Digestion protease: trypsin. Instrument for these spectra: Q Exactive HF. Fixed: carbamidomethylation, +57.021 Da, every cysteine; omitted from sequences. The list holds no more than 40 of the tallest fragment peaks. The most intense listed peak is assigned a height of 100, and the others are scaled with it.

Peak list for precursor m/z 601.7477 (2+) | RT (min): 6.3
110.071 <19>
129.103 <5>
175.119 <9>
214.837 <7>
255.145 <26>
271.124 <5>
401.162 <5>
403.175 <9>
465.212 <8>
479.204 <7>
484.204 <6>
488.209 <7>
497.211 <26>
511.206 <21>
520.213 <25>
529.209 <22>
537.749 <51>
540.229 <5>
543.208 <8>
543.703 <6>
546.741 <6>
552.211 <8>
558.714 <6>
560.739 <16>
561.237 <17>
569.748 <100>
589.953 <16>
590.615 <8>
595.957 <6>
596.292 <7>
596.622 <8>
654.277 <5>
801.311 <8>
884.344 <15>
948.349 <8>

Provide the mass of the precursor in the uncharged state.
1201.481 Da, which is the difference m/z − 1.00728 multiplied by 2.

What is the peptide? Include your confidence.
MRDHNM[Oxidation]M[Oxidation]HV 0.99

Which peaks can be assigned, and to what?
110.071  imm. H
255.145  y2
271.124  b2-NH3
401.162  b6++
403.175  b3
540.229  b4
543.208  b8++
569.748  p-CH4SO++
654.277  b5
801.311  b6
884.344  b7-CH4SO
948.349  b7

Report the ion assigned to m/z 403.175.
The peak at m/z 403.175 is the ion b3, which here means the first 3 residues (MRD), charge 1+.